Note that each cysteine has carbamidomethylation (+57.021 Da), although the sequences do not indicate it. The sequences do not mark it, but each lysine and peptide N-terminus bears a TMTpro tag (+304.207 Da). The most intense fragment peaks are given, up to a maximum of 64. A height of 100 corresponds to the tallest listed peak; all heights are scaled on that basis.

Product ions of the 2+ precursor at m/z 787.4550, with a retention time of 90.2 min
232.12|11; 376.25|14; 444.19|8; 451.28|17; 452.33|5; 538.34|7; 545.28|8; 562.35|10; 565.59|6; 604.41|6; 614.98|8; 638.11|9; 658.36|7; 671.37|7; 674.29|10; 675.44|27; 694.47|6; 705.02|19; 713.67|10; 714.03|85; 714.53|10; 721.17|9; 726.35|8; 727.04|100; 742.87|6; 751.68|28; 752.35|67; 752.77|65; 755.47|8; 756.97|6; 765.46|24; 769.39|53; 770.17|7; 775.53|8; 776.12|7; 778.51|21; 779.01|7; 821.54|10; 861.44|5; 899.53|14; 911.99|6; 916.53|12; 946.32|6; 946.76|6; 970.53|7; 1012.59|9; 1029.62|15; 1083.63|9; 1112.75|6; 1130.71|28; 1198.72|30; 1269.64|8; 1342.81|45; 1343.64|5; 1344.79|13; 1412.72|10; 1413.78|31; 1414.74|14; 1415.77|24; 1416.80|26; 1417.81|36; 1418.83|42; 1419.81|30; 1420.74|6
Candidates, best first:
* AWLIQLTPDGR	confident
Modifications: only the fixed ones | Theoretical neutral mass: 1572.8949 Da | Error: +0.4 ppm | Backbone bonds with an ion: 7 of 10 | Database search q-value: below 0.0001 | From protein: Transcriptional regulator, MarR family (KY5_5425, A0A291QG60) | Position in protein: 110-120 | Stretches of unproven order: I4-Q5, P8-D9, G10-R11
Peaks accounted for: y2 232.12, b1 376.25, y4 444.19, y5 545.28, b2 562.35, y6 658.36, b3 675.44, y7-NH3 769.39, precursor-H2O(2+) 778.51, y8 899.53, b5 916.53, y9 1012.59, b6 1029.62, b7-H2O 1112.75, b7 1130.71, y10 1198.72, b9 1342.81, b9 isotope 1343.64

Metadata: Biological source: Streptomyces formicae. Biomass from SFM agar (5 days, cellophane) lysed in SDS, chloroform/methanol precipitation, trypsin digestion in SDC, TMT16plex labelling, pooled, high-pH reversed-phase fractionation, LC-MS/MS on Orbitrap Eclipse. Sample details: material: whole-cell biomass; medium: SFM agar; time: 5 days growth. Peptides were produced with trypsin as the protease. Instrument: Orbitrap Eclipse; fragmentation: CID. Fragments were measured at unit resolution, so match them within 0.5 m/z.